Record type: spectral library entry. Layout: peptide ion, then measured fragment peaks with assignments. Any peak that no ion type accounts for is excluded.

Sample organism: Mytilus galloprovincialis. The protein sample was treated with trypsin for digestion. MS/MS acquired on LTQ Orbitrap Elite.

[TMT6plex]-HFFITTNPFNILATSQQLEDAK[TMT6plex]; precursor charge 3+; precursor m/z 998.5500
101.071 4 imm(Q)
120.082 10 imm(F)
200.141 8 NI-CO internal
216.099 13 TN internal
217.135 35 PF-CO internal
228.136 10 NI internal
230.172 58 tag ion
245.130 12 PF internal
317.146 5 TTN internal
339.236 5 a1
359.174 50 NPF internal
367.231 44 b1
376.278 26 y1
387.730 6 b4^2
447.316 57 y2
472.259 4 PFNI internal
486.307 4 a2
514.300 35 b2
545.799 9 b7^2
562.344 27 y3
633.374 8 a3
661.370 81 b3
691.386 35 y4
746.457 10 a4
774.455 61 b4
804.472 32 y5
857.490 23 b5-H2O
875.504 33 b5
915.496 5 y6-NH3
932.532 15 y6
958.541 17 b6-H2O
976.546 18 b6
1043.568 8 y7-NH3
1060.579 14 y7
1072.573 11 b7-H2O
1090.595 100 b7
1147.612 10 y8
1248.654 7 y9
1302.670 5 y10-NH3
1319.696 19 y10
1448.746 8 b10
1545.862 6 y12
P(correct): 0.99

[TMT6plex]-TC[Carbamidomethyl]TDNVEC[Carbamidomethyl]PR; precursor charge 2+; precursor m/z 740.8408
112.087 8 imm(R-NH3)
133.043 22 imm(C(cam))
158.093 12 y1-NH3
175.119 19 y1
230.170 74 tag ion
255.145 86 y2-NH3
272.172 48 y2
303.223 18 a1
331.125 7 TDN internal
331.218 23 b1
377.112 5 C[Carbamidomethyl]TD internal
415.177 19 y3-NH3
430.193 5 TDNV internal
432.203 35 y3
463.254 8 a2
491.156 9 C[Carbamidomethyl]TDN internal
491.250 14 b2
544.218 5 y4-NH3
561.246 12 y4
564.303 6 a3
592.297 11 b3
660.314 14 y5
707.323 72 b4
757.329 12 y6-NH3
774.356 79 y6
793.371 11 a5
821.366 100 b5
889.384 7 y7
892.438 18 a6
920.434 26 b6
990.427 14 y8
1049.476 22 b7
1150.463 20 y9
1480.673 20 p
P(correct): 0.99